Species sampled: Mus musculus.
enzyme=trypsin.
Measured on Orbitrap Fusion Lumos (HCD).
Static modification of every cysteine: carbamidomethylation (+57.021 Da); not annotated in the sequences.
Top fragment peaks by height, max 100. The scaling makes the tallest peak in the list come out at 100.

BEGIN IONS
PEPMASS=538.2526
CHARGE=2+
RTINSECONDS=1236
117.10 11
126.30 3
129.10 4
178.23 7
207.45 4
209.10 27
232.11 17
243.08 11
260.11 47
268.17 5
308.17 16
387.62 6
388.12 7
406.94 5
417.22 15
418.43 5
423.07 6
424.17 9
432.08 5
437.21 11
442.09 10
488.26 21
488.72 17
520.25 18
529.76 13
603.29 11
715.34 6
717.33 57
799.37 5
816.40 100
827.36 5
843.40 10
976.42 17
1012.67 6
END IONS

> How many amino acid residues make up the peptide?
10 residues long.

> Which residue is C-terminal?
It is arginine (R).

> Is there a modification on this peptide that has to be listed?
No, none.

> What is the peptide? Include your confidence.
- VCVNDAGGQR	99%

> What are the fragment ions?
417.22: y4, 488.26: y5 +A, 603.29: y6 +D, 717.33: y7 +N, 816.40: y8 +V, 976.42: y9 +C, 488.72: y9^2+, 260.11: b2 +VC, 799.37: y8-17, 232.11: a2

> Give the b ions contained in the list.
b2.

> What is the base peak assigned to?
At m/z 816.40: y8, corresponding to the last 8 residues (VNDAGGQR), charge 1+.

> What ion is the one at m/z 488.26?
For m/z 488.26, the assignment is y5: the last 5 residues (AGGQR), charge 1+.

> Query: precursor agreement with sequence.
Calculated m/z: 538.2511; error: +2.8 ppm.